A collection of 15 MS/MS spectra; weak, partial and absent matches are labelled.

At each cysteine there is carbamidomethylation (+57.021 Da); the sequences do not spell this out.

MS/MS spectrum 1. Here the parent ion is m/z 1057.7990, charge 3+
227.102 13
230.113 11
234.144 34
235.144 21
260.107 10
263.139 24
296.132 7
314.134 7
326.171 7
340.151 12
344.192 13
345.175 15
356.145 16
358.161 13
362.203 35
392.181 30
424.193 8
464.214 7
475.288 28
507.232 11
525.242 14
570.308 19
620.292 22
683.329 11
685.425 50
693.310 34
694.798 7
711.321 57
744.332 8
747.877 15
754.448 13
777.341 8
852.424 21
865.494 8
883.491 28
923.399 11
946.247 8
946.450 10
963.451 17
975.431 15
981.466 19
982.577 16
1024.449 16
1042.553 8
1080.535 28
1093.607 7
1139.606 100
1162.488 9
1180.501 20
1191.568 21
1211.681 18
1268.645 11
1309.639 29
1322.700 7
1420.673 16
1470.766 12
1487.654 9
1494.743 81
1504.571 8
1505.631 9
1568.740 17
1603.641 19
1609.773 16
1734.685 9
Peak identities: 234.14: y2 | 362.20: y3 | 475.29: y4 | 685.43: y6 | 852.42: y7 | 981.47: y8 | 1080.54: y9 | 1309.64: y11 | 1568.74: y13 | 296.13: b3 | 424.19: b4 | 525.24: b5 | 711.32: b6 | 923.40: b8 | 1024.45: b9 | 1504.57: b13 | 1603.64: b14 | 1734.69: b15 | 344.19: y3-H2O | 345.18: y3-NH3 | 754.45: y7-H3PO4 | 883.49: y8-H3PO4 | 963.45: y8-H2O | 1191.57: y10-NH3 | 1420.67: y12-NH3 | 1470.77: y13-H3PO4 | 507.23: b5-H2O | 693.31: b6-H2O | 1180.50: b11-H3PO4 | 683.33: a6 | 227.10: int(PE) | 230.11: int(TQ) | 260.11: int(MQ) | 314.13: int(PDT) | 326.17: int(PEV)
Proposed peptides:
#1 GHTQTWPDTSS(ph)PEVMQTQVES(ph)PLLQSK (prob. 0.75)
#2 GHTQTWPDTS(ph)SPEVMQTQVES(ph)PLLQSK (prob. 0.20)
Same sequence; the site is what is uncertain.

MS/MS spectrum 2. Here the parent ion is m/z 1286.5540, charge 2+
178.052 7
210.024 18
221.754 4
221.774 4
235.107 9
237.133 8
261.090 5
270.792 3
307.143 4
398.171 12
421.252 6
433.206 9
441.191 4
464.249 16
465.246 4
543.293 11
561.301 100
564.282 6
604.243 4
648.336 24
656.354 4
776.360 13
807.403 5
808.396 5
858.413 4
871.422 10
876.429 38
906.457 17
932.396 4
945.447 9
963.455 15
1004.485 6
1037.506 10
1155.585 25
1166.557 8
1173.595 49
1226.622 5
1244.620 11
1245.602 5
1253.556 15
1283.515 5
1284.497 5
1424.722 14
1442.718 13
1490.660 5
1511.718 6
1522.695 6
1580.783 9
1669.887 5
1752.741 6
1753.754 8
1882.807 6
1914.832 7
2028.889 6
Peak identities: nothing assigned
Proposed peptides: not identified

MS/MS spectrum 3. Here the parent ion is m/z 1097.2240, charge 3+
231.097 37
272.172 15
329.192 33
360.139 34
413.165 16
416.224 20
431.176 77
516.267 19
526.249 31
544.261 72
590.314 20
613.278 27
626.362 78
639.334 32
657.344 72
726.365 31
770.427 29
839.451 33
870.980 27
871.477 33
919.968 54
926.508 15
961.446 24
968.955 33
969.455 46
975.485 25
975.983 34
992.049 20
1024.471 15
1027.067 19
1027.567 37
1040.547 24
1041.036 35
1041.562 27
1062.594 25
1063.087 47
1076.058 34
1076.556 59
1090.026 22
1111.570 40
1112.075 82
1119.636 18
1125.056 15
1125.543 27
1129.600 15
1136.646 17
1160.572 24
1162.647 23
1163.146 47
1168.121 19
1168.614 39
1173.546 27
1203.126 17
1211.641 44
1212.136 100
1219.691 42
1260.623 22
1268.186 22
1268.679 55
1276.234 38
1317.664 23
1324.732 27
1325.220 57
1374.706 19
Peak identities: 272.17: y2 | 329.19: y3 | 416.22: y4 | 626.36: y6 | 961.45: y9 | 968.96: y18^2+ | 1125.06: y21^2+ | 1160.57: y22^2+ | 1260.62: y24^2+ | 231.10: b2 | 360.14: b3 | 431.18: b4 | 544.26: b5 | 657.34: b6 | 770.43: b7 | 919.97: y18-H3PO4^2+ | 1024.47: y19-NH3^2+ | 1040.55: y20-H3PO4^2+ | 1076.06: y21-H3PO4^2+ | 1111.57: y22-H3PO4^2+ | 1168.12: y23-H3PO4^2+ | 1211.64: y24-H3PO4^2+ | 1268.19: y25-H3PO4^2+ | 1324.73: y26-H3PO4^2+ | 413.17: b4-H2O | 526.25: b5-H2O | 639.33: b6-H2O | 839.45: b8-H2O | 516.27: a5 | 969.46: y18^2+ iso1 | 1041.04: y20-H3PO4^2+ iso1 | 1076.56: y21-H3PO4^2+ iso1 | 1112.08: y22-H3PO4^2+ iso1 | 1125.54: y21^2+ iso1 | 1168.61: y23-H3PO4^2+ iso1 | 1212.14: y24-H3PO4^2+ iso1 | 1268.68: y25-H3PO4^2+ iso1 | 1325.22: y26-H3PO4^2+ iso1
Proposed peptides:
#1 TEEAILISLAALQPGLTQVGS(ph)RPAS(ph)PLSGPR (prob. 0.75)
#2 TEEAILISLAALQPGLT(ph)QVGSRPAS(ph)PLSGPR (prob. 0.20)
Same sequence; the site is what is uncertain.

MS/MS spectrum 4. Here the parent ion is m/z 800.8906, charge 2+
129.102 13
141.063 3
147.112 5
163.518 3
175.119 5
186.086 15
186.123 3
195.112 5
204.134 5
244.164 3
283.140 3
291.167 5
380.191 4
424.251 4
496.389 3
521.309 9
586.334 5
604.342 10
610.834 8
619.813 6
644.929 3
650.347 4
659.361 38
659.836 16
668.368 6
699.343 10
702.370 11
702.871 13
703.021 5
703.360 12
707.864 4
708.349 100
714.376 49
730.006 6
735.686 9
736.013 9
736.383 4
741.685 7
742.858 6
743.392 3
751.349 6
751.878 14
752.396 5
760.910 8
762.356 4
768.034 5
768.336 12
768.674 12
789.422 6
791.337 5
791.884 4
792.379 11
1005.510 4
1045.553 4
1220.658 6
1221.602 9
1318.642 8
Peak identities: nothing assigned
Proposed peptides: unknown

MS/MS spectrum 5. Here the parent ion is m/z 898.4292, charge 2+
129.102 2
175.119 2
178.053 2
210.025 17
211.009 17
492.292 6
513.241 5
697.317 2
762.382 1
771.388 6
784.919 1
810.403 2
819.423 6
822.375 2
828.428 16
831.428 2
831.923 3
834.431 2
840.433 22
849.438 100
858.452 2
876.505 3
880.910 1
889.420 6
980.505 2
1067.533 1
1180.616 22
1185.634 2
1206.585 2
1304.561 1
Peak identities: nothing assigned
Proposed peptides: unidentified

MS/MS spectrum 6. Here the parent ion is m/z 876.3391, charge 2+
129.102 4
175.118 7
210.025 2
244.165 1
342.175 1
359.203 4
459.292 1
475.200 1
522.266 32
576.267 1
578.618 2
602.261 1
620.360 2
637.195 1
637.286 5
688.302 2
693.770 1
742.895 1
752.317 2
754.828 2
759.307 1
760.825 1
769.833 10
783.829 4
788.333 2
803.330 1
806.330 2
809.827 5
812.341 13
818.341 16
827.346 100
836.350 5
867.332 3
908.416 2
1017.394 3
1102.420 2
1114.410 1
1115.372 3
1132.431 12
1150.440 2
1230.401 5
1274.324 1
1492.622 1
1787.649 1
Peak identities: 175.12: y1 | 359.20: y3 | 522.27: y4 | 637.29: y5 | 752.32: y6 | 908.42: y7 | 693.77: y11^2+ | 1115.37: b9 | 1230.40: b10 | 342.18: y3-NH3 | 688.30: y12-H3PO4^2+ | 769.83: y13-H3PO4^2+ | 1017.39: b9-H3PO4 | 1132.43: b10-H3PO4 | 827.35: precursor-H3PO4^2+ | 867.33: precursor-H2O^2+
Proposed peptides:
#1 DYSHS(ph)SSRDDYPSR (prob. 0.40)
#2 DYSHSS(ph)SRDDYPSR (prob. 0.30)
#3 DYSHSSS(ph)RDDYPSR (prob. 0.30)
Same sequence; the site is what is uncertain.

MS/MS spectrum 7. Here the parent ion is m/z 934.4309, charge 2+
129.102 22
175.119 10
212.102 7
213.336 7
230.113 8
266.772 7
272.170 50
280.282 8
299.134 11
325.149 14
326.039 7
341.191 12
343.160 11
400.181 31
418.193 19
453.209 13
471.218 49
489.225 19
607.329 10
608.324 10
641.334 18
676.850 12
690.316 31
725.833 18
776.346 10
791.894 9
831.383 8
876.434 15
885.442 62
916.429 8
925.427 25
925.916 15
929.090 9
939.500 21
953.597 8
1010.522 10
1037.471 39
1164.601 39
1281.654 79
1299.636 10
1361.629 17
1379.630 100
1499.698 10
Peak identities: nothing assigned
Proposed peptides: unknown

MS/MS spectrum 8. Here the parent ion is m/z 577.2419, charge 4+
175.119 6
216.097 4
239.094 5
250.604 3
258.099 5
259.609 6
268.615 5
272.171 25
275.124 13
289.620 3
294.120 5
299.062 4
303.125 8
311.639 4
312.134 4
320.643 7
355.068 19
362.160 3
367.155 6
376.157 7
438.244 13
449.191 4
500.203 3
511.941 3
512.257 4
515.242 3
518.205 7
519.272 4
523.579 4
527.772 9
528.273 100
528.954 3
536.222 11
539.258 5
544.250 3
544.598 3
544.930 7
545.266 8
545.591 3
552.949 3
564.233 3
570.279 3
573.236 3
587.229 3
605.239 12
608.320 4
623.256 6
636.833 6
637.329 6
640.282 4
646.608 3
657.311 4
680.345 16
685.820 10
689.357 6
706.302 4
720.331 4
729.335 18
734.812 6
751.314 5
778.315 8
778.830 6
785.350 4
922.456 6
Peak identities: 175.12: y1 | 272.17: y2 | 706.30: y11^2+ | 734.81: y12^2+ | 778.32: y13^2+ | 275.12: b2 | 362.16: b3 | 449.19: b4 | 536.22: b5 | 268.62: b5^2+ | 623.26: b6 | 312.13: b6^2+ | 751.31: b7 | 376.16: b7^2+ | 438.24: y4-H3PO4 | 570.28: y9-H3PO4^2+ | 657.31: y11-H3PO4^2+ | 685.82: y12-H3PO4^2+ | 729.34: y13-H3PO4^2+ | 216.10: b4-H2O^2+ | 518.21: b5-H2O | 259.61: b5-H2O^2+ | 605.24: b6-H2O | 303.13: b6-H2O^2+ | 367.16: b7-H2O^2+ | 778.83: y13^2+ iso1
Proposed peptides:
#1 HHSSSSQSGSSIQRHS(ph)PS(ph)PR (prob. 0.90)
Modified residues: phosphorylation on S16 and phosphorylation on S18
Elemental formula: C85H138N34O38P2
Mass error: -0.1 ppm
Matched intensity: 42%

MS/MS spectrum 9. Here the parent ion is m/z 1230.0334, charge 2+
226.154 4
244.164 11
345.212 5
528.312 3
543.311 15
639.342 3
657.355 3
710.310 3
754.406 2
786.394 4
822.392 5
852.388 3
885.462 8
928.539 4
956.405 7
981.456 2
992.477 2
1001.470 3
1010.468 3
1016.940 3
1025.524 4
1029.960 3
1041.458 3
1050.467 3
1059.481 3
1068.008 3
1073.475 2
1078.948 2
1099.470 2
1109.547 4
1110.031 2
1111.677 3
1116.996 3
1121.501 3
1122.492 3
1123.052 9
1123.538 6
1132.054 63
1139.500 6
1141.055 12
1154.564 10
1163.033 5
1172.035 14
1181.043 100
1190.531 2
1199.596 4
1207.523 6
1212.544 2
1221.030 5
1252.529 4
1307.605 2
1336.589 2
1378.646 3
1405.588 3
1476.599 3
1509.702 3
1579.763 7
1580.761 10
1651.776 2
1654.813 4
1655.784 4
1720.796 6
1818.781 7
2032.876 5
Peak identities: 244.16: y2 | 345.21: y3 | 543.31: y5 | 710.31: y6 | 852.39: y8 | 1207.52: y11 | 1336.59: y12 | 1078.95: y19^2+ | 528.31: b5 | 657.36: b6 | 786.39: b7 | 885.46: b8 | 1252.53: b11 | 226.15: y2-H2O | 754.41: y8-H3PO4 | 1109.55: y11-H3PO4 | 1405.59: y13-H3PO4 | 1476.60: y14-H3PO4 | 1029.96: y19-H3PO4^2+ | 1073.48: y20-H3PO4^2+ | 1117.00: y21-H3PO4^2+ | 639.34: b6-H2O | 1025.52: b10-H3PO4 | 1154.56: b11-H3PO4 | 1509.70: b14-H3PO4 | 1580.76: b15-H3PO4 | 1651.78: b16-H3PO4 | 1818.78: b17-H3PO4 | 1059.48: b20-H3PO4^2+ | 1181.04: precursor-H3PO4^2+ | 1221.03: precursor-H2O^2+
Proposed peptides:
#1 KSSPKEEVAS(ph)EPEEAAS(ph)PTTPK (prob. 0.99)
Modified residues: phosphorylation on S10 and phosphorylation on S17
Elemental formula: C97H161N25O45P2
Mass error: -1.3 ppm
Matched intensity: 54%

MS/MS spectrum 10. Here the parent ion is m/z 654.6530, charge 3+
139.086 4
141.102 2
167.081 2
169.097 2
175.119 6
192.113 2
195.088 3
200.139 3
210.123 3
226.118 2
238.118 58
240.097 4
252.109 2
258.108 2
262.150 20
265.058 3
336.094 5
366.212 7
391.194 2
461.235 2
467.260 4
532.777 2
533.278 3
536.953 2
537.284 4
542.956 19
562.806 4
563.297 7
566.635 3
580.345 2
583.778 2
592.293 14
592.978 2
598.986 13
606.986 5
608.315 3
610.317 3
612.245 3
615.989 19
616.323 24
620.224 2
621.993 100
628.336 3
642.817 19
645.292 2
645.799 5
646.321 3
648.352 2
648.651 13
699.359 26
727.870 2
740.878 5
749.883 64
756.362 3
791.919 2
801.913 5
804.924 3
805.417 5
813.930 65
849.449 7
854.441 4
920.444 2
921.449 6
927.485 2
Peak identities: 175.12: y1 | 262.15: y2 | 391.19: y3 | 592.29: y10^2+ | 642.82: y11^2+ | 699.36: y12^2+ | 749.88: y13^2+ | 813.93: y14^2+ | 542.96: y14^3+ | 849.45: y15^2+ | 566.64: y15^3+ | 598.99: y16^3+ | 265.06: b2 | 336.09: b3 | 252.11: y4-NH3^2+ | 756.36: y6-NH3 | 583.78: y10-NH3^2+ | 740.88: y13-H2O^2+ | 804.92: y14-H2O^2+ | 805.42: y14-NH3^2+ | 167.08: b2-H3PO4 | 238.12: b3-H3PO4 | 366.21: b4-H3PO4 | 467.26: b5-H3PO4 | 580.35: b6-H3PO4 | 801.91: b15-H3PO4^2+ | 621.99: precursor-H3PO4^3+ | 648.65: precursor-H2O^3+ | 141.10: int(PA-CO) | 169.10: int(PA) | 200.14: int(AK) | 226.12: int(PQ)
Proposed peptides:
#1 S(ph)PAKTITPQNAPREESR (prob. 0.99)
Modified residues: phosphorylation on S1
Elemental formula: C78H133N26O31P
Mass error: +0.2 ppm
Matched intensity: 78%

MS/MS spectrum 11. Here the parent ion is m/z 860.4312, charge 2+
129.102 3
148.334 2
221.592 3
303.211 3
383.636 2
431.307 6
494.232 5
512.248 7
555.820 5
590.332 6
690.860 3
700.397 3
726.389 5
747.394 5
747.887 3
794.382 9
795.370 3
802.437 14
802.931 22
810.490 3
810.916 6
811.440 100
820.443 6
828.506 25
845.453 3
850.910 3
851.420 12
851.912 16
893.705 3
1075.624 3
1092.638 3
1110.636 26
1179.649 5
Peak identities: nothing assigned
Proposed peptides: unidentified

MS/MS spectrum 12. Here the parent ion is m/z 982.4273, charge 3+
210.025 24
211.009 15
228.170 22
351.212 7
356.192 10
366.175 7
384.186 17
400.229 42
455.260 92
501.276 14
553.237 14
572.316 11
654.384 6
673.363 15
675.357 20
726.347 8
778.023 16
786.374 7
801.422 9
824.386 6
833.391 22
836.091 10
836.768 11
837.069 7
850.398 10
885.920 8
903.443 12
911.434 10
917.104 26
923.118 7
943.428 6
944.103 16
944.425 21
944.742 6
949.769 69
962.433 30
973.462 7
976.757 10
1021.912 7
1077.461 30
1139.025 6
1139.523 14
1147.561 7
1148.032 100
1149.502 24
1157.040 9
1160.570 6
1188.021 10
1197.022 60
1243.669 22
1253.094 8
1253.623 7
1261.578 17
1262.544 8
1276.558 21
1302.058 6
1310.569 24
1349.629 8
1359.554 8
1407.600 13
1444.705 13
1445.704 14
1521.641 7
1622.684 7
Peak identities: 400.23: y3 | 501.28: y4 | 572.32: y5 | 673.36: y6 | 833.39: y7 | 962.43: y8 | 1077.46: y9 | 1276.56: y11 | 1407.60: y12 | 1521.64: y13 | 1622.68: y14 | 1021.91: y18^2+ | 1197.02: y21^2+ | 1359.55: y24^2+ | 228.17: b2 | 553.24: b5 | 903.44: b8 | 944.43: y8-H2O | 1148.03: y21-H3PO4^2+ | 1188.02: y21-H2O^2+ | 1310.57: y24-H3PO4^2+ | 455.26: b5-H3PO4 | 786.37: b15-H3PO4^2+ | 850.40: b16-H3PO4^2+ | 885.92: b17-H3PO4^2+ | 943.43: b18-H3PO4^2+ | 949.77: precursor-H3PO4^3+ | 976.76: precursor-NH3^3+ | 351.21: int(PPR)
Proposed peptides:
#1 VKSGT(ph)PPRPGS(ph)VTNMQADECTATPQR (prob. 0.60)
#2 VKS(ph)GTPPRPGS(ph)VTNMQADECTATPQR (prob. 0.25)
#3 VKSGT(ph)PPRPGSVT(ph)NMQADECTATPQR (prob. 0.05)
Same sequence; the site is what is uncertain.

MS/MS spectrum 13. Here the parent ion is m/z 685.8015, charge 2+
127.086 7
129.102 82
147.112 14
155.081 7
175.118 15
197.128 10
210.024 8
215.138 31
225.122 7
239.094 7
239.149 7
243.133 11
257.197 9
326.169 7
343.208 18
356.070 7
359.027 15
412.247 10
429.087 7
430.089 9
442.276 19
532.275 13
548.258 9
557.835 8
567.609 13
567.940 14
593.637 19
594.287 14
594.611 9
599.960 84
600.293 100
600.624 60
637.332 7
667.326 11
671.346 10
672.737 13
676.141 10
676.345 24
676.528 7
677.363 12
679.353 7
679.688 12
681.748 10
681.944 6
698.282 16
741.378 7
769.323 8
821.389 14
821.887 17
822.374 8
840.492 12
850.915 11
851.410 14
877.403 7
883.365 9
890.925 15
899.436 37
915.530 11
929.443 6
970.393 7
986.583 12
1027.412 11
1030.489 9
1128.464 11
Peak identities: 175.12: y1 | 343.21: y3 | 698.28: y6 | 769.32: y7 | 883.37: y8 | 970.39: y9 | 1027.41: y10 | 1128.46: y11 | 243.13: b2 | 671.35: y7-H3PO4 | 929.44: y10-H3PO4 | 1030.49: y11-H3PO4 | 225.12: b2-H2O | 326.17: b3-H2O | 215.14: a2
Proposed peptides:
#1 ELTGSNASTS(ph)PAR (prob. 0.90)
#2 ELTGSNAS(ph)TSPAR (prob. 0.05)
Same sequence; the site is what is uncertain.
Modified residues: phosphorylation on S10
Elemental formula: C51H88N17O25P
Mass error: +0.7 ppm
Matched intensity: 17%

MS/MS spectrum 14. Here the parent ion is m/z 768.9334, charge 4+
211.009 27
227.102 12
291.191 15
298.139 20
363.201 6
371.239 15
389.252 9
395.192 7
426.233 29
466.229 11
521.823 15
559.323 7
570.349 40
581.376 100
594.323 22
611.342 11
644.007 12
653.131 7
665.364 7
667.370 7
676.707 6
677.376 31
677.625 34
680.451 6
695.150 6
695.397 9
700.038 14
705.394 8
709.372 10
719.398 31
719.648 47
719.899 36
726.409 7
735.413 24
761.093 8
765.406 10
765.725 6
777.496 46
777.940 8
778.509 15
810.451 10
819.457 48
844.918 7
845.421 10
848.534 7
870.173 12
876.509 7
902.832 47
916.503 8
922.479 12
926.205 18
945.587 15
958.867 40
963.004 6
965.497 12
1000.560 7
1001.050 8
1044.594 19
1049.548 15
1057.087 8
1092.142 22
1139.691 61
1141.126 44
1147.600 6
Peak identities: nothing assigned
Proposed peptides: no reliable match

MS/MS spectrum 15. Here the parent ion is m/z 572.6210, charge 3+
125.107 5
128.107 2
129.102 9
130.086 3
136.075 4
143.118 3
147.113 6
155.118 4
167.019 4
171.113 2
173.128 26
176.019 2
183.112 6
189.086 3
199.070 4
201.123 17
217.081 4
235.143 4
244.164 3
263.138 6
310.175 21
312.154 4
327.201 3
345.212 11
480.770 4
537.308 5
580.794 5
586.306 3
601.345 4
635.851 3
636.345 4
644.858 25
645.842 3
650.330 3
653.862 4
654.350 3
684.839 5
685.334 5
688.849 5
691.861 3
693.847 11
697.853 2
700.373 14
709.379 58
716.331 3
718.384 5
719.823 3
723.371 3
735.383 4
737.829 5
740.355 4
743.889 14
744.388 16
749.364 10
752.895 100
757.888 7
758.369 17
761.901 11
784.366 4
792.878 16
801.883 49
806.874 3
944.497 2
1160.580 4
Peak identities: 147.11: y1 | 345.21: y3 | 586.31: y9^2+ | 650.33: y10^2+ | 693.85: y11^2+ | 758.37: y12^2+ | 801.88: y13^2+ | 201.12: b2 | 129.10: y1-H2O | 130.09: y1-NH3 | 327.20: y3-H2O | 480.77: y8-H3PO4^2+ | 537.31: y9-H3PO4^2+ | 601.35: y10-H3PO4^2+ | 644.86: y11-H3PO4^2+ | 684.84: y11-H2O^2+ | 685.33: y11-NH3^2+ | 709.38: y12-H3PO4^2+ | 749.36: y12-H2O^2+ | 752.90: y13-H3PO4^2+ | 792.88: y13-H2O^2+ | 183.11: b2-H2O | 312.15: b3-H2O | 173.13: a2 | 189.09: int(SE-CO) | 199.07: int(SE-H2O) | 217.08: int(SE)
Proposed peptides:
#1 LSESQLSFRRS(ph)PTK (prob. 0.85)
#2 LSESQLS(ph)FRRSPTK (prob. 0.10)
Same sequence; the site is what is uncertain.
Modified residues: phosphorylation on S11
Elemental formula: C70H119N22O26P
Mass error: +0.5 ppm
Matched intensity: 68%

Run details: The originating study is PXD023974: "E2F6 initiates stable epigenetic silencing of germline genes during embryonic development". This sample is of Mus musculus origin. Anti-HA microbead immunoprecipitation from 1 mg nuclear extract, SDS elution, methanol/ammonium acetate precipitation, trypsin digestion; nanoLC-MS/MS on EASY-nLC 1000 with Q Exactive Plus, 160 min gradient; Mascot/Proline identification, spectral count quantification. Note that the instrument was Q Exactive Plus.